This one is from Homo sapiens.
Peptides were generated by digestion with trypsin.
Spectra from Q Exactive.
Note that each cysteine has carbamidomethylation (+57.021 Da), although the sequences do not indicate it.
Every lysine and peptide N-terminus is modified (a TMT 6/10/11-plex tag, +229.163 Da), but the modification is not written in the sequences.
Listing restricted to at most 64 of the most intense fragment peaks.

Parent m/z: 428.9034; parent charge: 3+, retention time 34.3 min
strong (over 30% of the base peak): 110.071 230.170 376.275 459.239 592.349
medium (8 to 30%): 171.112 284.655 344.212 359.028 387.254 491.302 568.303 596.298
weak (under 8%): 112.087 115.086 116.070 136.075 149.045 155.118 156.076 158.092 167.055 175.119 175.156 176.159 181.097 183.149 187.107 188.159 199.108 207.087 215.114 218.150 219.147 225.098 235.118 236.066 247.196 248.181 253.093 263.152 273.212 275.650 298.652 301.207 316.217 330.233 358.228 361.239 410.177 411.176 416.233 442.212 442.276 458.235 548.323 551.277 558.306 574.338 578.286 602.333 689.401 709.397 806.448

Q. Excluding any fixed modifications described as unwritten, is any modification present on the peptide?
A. The answer is no.

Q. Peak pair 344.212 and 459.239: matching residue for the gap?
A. Gap 115.027: aspartate (D), residue mass 115.027.

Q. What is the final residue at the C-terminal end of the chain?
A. The residue is lysine (K).

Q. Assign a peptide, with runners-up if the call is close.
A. NDHPTDK - 99%

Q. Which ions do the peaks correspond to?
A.
y1 376.275
y2 491.302
y3 592.349
y4 689.401
b1 344.212
b2 459.239
b3 596.298
b3(2+) 298.652
y3-H2O 574.338
b2-NH3 442.212
b3-H2O 578.286
a1 316.217
a3 568.303
int(PT-CO) 171.112
int(PT-H2O) 181.097
int(PT) 199.108
int(DH-CO) 225.098
int(HP) 235.118
int(DH) 253.093
immonium H 110.071
cleaved tag 230.170

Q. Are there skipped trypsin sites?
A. No missed sites.

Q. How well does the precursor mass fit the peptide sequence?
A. The deviation from the calculated m/z of 428.9031 is +0.6 ppm.